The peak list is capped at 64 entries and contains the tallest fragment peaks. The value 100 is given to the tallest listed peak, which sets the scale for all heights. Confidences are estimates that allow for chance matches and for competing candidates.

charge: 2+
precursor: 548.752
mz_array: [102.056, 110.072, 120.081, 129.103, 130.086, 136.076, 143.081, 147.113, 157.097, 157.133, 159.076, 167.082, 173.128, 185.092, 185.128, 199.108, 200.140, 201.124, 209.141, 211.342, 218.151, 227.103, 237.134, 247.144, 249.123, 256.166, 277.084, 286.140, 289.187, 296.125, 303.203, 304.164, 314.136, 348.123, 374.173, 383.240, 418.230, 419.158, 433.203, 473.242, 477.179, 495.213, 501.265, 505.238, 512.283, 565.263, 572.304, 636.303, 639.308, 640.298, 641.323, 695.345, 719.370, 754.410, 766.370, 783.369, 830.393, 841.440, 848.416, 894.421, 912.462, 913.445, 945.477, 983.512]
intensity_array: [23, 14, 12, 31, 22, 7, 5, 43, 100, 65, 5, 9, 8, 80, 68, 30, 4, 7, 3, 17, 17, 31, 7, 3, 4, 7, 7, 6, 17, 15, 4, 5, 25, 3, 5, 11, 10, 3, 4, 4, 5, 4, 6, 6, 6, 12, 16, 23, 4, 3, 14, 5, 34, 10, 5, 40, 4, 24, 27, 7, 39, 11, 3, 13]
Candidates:
  SPEFAM(+15.99)EAAK	99%
Mods: oxidation on M6
Formula: C47H73N11O17S
Explained intensity: 63%
Protein match: Phosphoglucomutase (pgcA, P18159)
Labelled peaks:
m/z 102.056: immonium E
m/z 120.081: immonium F
m/z 129.103: y1-H2O
m/z 130.086: y1-NH3
m/z 143.081: int. AA
m/z 147.113: y1
m/z 157.097: a2
m/z 167.082: b2-H2O
m/z 185.092: b2
m/z 199.108: int. PE-CO
m/z 200.140: y2-H2O
m/z 201.124: y2-NH3
m/z 218.151: y2
m/z 227.103: int. PE
m/z 277.084: int. M(+15.99)E
m/z 286.140: a3
m/z 289.187: y3
m/z 296.125: b3-H2O
m/z 314.136: b3
m/z 348.123: int. AM(+15.99)E
m/z 374.173: int. PEF
m/z 418.230: y4
m/z 419.158: int. AM(+15.99)EA
m/z 501.265: y5-CH4SO
m/z 505.238: y9 2+
m/z 565.263: y5
m/z 572.304: y6-CH4SO
m/z 636.303: y6
m/z 719.370: y7-CH4SO
m/z 783.369: y7
m/z 848.416: y8-CH4SO

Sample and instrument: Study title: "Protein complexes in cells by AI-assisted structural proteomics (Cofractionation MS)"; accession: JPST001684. The material is from Bacillus subtilis subsp. subtilis str. 168. Sample conditions: strain: 168. Cleaved with trypsin. The data come from Q Exactive.